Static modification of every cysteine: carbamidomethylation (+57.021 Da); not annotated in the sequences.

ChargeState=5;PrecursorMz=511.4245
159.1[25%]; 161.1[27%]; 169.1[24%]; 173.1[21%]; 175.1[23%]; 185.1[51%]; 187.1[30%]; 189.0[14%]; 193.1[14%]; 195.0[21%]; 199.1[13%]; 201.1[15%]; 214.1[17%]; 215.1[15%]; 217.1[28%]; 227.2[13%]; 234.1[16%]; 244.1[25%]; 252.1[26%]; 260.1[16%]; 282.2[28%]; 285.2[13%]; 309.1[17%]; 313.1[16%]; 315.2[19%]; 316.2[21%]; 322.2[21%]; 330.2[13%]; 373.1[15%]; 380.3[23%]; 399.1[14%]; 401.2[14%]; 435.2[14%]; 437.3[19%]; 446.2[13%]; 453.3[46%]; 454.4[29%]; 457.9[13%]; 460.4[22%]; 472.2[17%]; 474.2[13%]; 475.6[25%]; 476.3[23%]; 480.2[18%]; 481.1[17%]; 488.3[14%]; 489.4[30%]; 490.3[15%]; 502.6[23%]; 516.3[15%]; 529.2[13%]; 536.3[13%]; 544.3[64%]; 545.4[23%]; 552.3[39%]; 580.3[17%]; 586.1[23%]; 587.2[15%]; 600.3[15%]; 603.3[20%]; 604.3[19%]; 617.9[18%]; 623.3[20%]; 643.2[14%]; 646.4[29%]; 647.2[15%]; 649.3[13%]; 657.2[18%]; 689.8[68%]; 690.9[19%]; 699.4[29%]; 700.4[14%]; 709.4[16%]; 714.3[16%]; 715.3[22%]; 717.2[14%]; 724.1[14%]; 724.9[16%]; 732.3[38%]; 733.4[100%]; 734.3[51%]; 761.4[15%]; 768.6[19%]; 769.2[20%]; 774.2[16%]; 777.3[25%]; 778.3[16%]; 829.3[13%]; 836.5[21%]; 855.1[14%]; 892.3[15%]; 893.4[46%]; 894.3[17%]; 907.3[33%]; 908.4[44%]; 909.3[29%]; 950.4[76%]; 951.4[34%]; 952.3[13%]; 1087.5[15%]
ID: GMGGHGYGGAGDASSGFHGGHFVHMR[Label:13C(6)15N(4)]
Assignment confidence: 99%
Also possible: none
Mass error: +0.4 ppm
From protein: Heterogeneous nuclear ribonucleoprotein H3 (HNRNPH3, P31942)
Position in protein: 175-200
Measured neutral mass: 2552.086 Da
Residues the ladder does not order: G1-M2, G3-G8, G11-A13, S15-F17
Marked peaks:
m/z 185.1: y1 +R[Label:13C(6)15N(4)]
m/z 316.2: y2 +M
m/z 453.3: y3 +H
m/z 552.3: y4 +V
m/z 699.4: y5 +F
m/z 836.5: y6 +H
m/z 893.4: y7 +G
m/z 950.4: y8 +G
m/z 1087.5: y9 +H
m/z 544.3: y9++
m/z 689.8: y12++ +SGF
m/z 733.4: y13++ +S
m/z 855.1: y16++ +GDA
m/z 189.0: b2 +GM
m/z 717.2: b8
m/z 774.2: b9 +G
m/z 435.2: y3-H2O
m/z 161.1: a2
m/z 700.4: y5 isotope
m/z 894.3: y7 isotope
m/z 951.4: y8 isotope

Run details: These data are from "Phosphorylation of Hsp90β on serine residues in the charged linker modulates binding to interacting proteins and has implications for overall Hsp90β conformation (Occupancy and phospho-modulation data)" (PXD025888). Organism: Homo sapiens. Note that the instrument was Orbitrap Fusion. MS2 resolution: low (0.5 m/z tolerance).